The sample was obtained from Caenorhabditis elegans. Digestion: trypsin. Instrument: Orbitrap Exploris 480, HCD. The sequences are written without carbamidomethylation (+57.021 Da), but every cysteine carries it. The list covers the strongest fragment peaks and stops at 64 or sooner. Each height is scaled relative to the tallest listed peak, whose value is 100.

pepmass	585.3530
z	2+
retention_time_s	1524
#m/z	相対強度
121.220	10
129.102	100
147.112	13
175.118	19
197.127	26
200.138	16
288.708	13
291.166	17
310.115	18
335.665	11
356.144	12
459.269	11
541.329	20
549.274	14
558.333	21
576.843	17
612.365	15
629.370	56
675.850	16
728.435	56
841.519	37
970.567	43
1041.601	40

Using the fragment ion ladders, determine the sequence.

The 2+ precursor at m/z 585.3530 corresponds to a neutral mass of 1168.691 Da.

We read the y series from the C-terminus, starting from water plus a proton (19.018):
y1 175.118: +156.100 = R
y? 459.269: +284.151 = a gap that fits Q + R (order open)
y? 558.333: +99.064 = V
y? 629.370: +71.037 = A
y? 728.435: +99.065 = V
y? 841.519: +113.084 = L/I
y? 970.567: +129.048 = E
y? 1041.601: +71.034 = A
From the final y ion to the full peptide (MH+): 128.10 = K

b-ion series, N-terminus onward, starting at 1.007 (a proton):
b2 200.138: +199.131 = a gap that fits A + K (order open)
b? 541.329: +341.191 = unidentified residues
b? 612.365: +71.036 = A

From these steps alone: KAELVAV<284.151>R. I and L are not distinguished.

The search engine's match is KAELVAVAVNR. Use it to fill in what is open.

AVN accounts for the 284.151 gap (calc. 284.148).
The peptide's calculated mass is 1168.693 Da.

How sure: 99%
Explained peaks: 175.118 (y1); 200.138 (b2); 459.269 (y4); 541.329 (b5); 558.333 (y5); 576.843 (precursor-NH3²⁺); 612.365 (b6); 629.370 (y6); 728.435 (y7); 841.519 (y8); 970.567 (y9); 1041.601 (y10)